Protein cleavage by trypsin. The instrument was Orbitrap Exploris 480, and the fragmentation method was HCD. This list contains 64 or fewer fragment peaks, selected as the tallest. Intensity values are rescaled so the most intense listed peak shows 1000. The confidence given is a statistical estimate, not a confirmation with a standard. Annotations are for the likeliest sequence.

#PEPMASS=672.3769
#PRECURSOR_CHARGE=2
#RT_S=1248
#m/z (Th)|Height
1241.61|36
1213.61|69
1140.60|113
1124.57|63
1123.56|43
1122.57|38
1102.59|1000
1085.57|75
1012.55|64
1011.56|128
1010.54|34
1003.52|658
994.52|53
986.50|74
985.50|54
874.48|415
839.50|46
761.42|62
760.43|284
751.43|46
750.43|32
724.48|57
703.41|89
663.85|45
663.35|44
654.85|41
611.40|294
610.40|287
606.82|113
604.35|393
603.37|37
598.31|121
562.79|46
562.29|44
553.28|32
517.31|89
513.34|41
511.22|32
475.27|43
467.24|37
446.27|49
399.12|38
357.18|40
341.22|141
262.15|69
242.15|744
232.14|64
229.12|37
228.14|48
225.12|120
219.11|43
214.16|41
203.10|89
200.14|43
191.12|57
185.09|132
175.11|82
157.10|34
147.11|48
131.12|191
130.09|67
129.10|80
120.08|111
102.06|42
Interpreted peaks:
102.06 → E immonium
129.10 → internal-GV-CO
157.10 → internal-GV
200.14 → internal-QV-CO
214.16 → a2
225.12 → b2-NH3
228.14 → internal-QV
229.12 → internal-VE
242.15 → b2
262.15 → y2
341.22 → b3
357.18 → internal-QVE
446.27 → y4
517.31 → y5
604.35 → y6
606.82 → y12-H2O++
663.85 → precursor-NH3++
760.43 → y8
874.48 → y9
986.50 → y10-NH3
1003.52 → y10
1085.57 → y11-NH3
1102.59 → y11
Match: IQVENGVSAAISR [very likely, 90%]
Modifications: none | Precursor mass error: +14.0 ppm | Intensity explained: 60% | Backbone bonds with an ion: 8 of 12 | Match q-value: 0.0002 | From protein: biotin carboxylase (C3Y92_14710, A0A4P6HSN2) | Protein positions: 318-330 | Observed mass: 1342.739 Da | Residues the ladder does not order: I1-Q2, G6-V7, A10-I11, S12-R13